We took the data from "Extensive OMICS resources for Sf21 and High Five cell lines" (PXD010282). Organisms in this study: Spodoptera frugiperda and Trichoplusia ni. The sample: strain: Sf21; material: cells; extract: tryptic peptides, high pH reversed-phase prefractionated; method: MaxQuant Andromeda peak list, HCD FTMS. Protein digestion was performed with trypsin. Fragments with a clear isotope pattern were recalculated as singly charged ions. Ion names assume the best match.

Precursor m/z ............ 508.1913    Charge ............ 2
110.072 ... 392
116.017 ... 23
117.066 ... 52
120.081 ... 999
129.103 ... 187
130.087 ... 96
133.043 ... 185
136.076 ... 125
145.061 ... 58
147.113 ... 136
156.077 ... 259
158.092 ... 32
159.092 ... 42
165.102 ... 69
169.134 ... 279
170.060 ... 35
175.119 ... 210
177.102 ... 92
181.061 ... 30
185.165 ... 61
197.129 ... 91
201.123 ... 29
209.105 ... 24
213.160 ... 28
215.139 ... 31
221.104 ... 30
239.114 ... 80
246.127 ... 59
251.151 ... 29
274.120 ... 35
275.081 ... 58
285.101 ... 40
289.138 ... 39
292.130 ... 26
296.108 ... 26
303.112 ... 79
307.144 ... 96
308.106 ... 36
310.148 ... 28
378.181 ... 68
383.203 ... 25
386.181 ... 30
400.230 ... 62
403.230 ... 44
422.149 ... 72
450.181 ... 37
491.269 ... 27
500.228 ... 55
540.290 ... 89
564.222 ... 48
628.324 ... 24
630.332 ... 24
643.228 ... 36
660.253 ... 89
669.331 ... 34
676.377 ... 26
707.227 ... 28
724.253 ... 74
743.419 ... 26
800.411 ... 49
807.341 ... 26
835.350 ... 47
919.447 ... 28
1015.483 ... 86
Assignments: {"156.077": "y1 +H", "303.112": "y2 +M(ox)", "450.181": "y3 +F", "564.222": "y4 +N", "724.253": "y5 +C(cam)", "145.061": "b2 +SG", "292.130": "b3 +F", "239.114": "y2-CH4SO", "285.101": "y2-H2O", "386.181": "y3-CH4SO", "500.228": "y4-CH4SO", "660.253": "y5-CH4SO", "707.227": "y5-NH3", "274.120": "b3-H2O", "117.066": "a2", "422.149": "int FC(cam)N", "110.072": "imm(H)", "120.081": "imm(F)", "133.043": "imm(C(cam))"}
Peptide call: SGFC(cam)NFM(ox)H
Probability: 90%
Molecular formula: C43H58N12O13S2; Monoisotopic mass: 1014.3688 Da; Termini: one end was not made by the enzyme